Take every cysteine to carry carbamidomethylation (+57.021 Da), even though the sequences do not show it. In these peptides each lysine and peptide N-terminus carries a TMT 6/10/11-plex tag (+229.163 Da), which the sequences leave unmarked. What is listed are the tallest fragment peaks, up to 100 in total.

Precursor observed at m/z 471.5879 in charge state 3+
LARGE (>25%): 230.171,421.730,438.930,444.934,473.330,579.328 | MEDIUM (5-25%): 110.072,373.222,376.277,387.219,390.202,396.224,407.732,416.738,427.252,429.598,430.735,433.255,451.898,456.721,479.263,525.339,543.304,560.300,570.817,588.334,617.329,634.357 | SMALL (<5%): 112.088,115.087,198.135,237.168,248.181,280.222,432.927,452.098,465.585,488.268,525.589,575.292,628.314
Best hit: CLGGRS[Phospho]PK
Confidence in the match: almost certain, 99%
Modified residues: phosphorylation on S6 | Molecular formula: C51[13C]8H104N15[15N]2O18PS | Calculated mass: 1411.7413 Da | Intensity explained: 48% | Bond coverage: 5 of 7 | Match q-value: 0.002 | From protein: Ran-binding protein 9 (RANBP9, Q96S59) | Precursor neutral mass: 1411.742 Da
Fragment assignments: 112.09: R-NH3 immonium; 230.17: whole tag; 237.17: y2++; 376.28: y1+; 387.22: b5++; 390.20: b1+; 421.73: b6-H3PO4++; 438.93: parent-H3PO4+++; 465.59: parent-H2O+++; 473.33: y2+; 617.33: b4+

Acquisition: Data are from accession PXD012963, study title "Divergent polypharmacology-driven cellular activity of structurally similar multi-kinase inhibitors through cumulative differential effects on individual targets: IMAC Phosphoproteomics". Sampled organism(s): Homo sapiens. The sample: strain: NCI-H1155; material: cells; health: lung cancer cell line; dose: 1 µM; time: 3 h; extract: IMAC phosphopeptide enrichment; tmt channels: DMSO vehicle, foretinib, cabozantinib (duplicates each). Digestion protease: trypsin. The experiment used Q Exactive as its mass spectrometer.